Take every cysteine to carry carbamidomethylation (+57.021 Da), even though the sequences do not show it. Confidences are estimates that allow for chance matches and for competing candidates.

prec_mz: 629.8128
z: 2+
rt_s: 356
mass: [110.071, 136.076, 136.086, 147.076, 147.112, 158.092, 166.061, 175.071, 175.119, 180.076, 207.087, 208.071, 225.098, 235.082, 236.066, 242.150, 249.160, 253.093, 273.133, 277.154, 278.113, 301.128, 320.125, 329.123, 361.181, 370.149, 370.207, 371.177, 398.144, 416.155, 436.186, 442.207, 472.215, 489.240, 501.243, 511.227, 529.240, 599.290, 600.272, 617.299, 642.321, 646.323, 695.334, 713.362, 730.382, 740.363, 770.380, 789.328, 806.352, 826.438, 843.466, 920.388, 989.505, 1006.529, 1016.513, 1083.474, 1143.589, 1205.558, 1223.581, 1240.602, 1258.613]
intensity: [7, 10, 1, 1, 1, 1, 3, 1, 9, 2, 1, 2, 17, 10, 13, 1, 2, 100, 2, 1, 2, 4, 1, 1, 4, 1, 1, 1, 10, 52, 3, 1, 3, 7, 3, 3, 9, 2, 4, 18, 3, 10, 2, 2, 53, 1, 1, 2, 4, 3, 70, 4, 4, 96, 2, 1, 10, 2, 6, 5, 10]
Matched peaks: 175.12: y1 +R, 361.18: y3 +GE, 489.24: y4 +Q, 617.30: y5 +Q, 730.38: y6 +L, 843.47: y7 +I, 1006.53: y8 +Y, 1143.59: y9 +H, 253.09: b2 +DH, 416.16: b3 +Y, 529.24: b4 +I, 642.32: b5 +L, 770.38: b6 +Q, 158.09: y1-NH3, 472.22: y4-NH3, 599.29: y5-H2O, 600.27: y5-NH3, 713.36: y6-NH3, 826.44: y7-NH3, 989.51: y8-NH3, 235.08: b2-H2O, 398.14: b3-H2O, 511.23: b4-H2O, 225.10: a2, 501.24: a4, 1258.61: prec, 242.15: int(LQ), 249.16: int(YI-CO), 273.13: int(HY-CO), 277.15: int(YI), 301.13: int(HY), 370.21: int(LQQ), 110.07: H immonium, 136.08: Y immonium
Proposed peptide: DHYILQQGER [99%]
Mods: none | Calculated mass: 1257.6102 Da | Precursor mass error: +0.7 ppm | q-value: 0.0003 | Neutral mass: 1257.611 Da | Residues the ladder does not order: G8-E9
Another precursor seems to contribute: SSYNCPLCEK (2+), giving 147.11: y1, 175.07: b2, 436.19: y3, 646.32: y5, 806.35: y6, 920.39: y7

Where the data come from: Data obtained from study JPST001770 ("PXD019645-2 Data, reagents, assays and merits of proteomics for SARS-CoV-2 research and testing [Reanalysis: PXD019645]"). Digestion was done with trypsin. Spectra from Orbitrap Fusion Lumos.